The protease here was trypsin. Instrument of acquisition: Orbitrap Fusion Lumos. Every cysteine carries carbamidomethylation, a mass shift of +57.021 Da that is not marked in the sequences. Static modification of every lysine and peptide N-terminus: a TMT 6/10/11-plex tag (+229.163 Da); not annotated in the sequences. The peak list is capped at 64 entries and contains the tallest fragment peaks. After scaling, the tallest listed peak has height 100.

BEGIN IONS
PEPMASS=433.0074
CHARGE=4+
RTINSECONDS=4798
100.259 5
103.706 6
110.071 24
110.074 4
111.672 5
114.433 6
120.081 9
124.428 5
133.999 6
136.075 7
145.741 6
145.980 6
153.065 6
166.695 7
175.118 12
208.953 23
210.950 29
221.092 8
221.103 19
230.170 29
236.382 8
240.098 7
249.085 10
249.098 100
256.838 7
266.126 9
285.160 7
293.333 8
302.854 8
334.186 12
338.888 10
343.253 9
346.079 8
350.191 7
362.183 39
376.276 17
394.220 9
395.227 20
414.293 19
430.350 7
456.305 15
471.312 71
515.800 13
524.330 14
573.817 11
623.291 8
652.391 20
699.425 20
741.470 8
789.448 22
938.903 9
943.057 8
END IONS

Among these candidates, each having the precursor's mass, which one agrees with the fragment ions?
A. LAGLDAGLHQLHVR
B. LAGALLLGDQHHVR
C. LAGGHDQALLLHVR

A
Matches (b and y ions) = 10 for A, 4 for B and 5 for C.

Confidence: almost certain
Peak assignments: 110.071 -> imm. H, 175.118 -> y1, 230.170 -> cleaved tag, 343.253 -> b1, 394.220 -> y3-NH3, 395.227 -> y6++, 414.293 -> b2, 471.312 -> b3, 515.800 -> y9++, 524.330 -> y4, 652.391 -> y5, 699.425 -> b5, 789.448 -> y6